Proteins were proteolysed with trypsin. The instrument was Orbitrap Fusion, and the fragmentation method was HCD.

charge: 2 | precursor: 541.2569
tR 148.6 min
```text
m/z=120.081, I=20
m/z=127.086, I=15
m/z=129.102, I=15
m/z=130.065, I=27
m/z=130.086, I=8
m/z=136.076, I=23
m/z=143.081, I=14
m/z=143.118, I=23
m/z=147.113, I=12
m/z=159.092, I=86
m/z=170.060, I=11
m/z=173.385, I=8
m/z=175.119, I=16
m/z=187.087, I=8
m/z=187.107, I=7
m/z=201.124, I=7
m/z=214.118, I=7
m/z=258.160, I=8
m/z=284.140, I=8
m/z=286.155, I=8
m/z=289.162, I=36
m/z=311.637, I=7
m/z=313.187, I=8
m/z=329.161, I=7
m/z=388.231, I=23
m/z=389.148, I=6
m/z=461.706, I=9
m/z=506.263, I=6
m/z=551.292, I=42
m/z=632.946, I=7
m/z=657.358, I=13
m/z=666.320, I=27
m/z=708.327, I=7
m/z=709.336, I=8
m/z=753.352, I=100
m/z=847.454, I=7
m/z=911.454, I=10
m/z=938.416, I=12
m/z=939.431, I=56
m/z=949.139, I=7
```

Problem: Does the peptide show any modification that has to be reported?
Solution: Yes. What should be reported: carbamylation on the N-terminus.

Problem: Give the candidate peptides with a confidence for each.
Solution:
  [Carbamyl]-VWSDYVGGR - 90%

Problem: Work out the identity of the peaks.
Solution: 136.076 [Y immonium], 143.081 [b1], 159.092 [W immonium], 175.119 [y1], 214.118 [int. VGG], 289.162 [y3], 329.161 [b2], 388.231 [y4], 389.148 [int. WSD], 461.706 [y8-NH3²⁺], 551.292 [y5], 666.320 [y6], 753.352 [y7], 939.431 [y8]

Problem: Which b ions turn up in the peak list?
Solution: b1 and b2.